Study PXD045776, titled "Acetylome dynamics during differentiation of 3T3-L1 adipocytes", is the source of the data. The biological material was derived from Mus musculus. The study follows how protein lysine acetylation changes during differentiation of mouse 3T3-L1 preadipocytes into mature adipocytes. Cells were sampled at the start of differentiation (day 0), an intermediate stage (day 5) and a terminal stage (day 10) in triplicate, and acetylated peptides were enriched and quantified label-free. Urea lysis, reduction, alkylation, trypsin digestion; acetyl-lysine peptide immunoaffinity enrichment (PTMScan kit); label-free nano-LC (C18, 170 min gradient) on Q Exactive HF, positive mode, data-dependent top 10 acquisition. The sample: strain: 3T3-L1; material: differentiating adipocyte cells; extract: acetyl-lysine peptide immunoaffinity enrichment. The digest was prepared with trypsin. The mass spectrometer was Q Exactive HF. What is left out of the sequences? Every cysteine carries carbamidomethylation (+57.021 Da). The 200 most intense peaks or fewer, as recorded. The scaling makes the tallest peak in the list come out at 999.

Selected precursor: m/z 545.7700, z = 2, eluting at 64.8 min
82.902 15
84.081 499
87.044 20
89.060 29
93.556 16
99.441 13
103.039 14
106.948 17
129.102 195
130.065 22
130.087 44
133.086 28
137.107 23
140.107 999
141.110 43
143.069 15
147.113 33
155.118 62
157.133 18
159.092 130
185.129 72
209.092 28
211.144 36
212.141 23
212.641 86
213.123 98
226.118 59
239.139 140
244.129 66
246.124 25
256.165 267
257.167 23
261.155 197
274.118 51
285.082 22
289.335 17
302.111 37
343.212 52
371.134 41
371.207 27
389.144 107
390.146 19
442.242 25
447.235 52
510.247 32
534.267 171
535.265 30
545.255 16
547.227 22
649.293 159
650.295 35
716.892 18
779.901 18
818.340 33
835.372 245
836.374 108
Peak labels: 84.081 -> imm. K-NH3, 256.165 -> b(2), 835.372 -> y(6), 261.155 -> y(2), 129.102 -> y(1)-H2O, 534.267 -> y(4), 649.293 -> y(5), 239.139 -> b(2)-NH3, 159.092 -> imm. W, 836.374 -> y(6) 13C, 389.144 -> WDS internal, 244.129 -> y(2)-NH3, 447.235 -> y(3), 130.087 -> y(1)-NH3, 371.134 -> WDS-H2O internal, 650.295 -> y(5) 13C, 147.113 -> y(1), 818.340 -> y(6)-NH3, 510.247 -> y(7) 2+, 535.265 -> y(4) 13C, 442.242 -> b(3), 257.167 -> b(2) 13C, 390.146 -> WDS internal 13C
Sequence: AK(+56.03)WDSWNK
Confidence in the match: 90%
Also possible: none found
Molecular formula: C51H71N13O14
Theoretical neutral mass: 1089.5243 Da
Share of listed intensity explained: 56%
Cleavages seen: 7 of 7
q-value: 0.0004
Protein: Acyl-CoA-binding protein (Dbi, P31786)
Order not shown by the fragments: none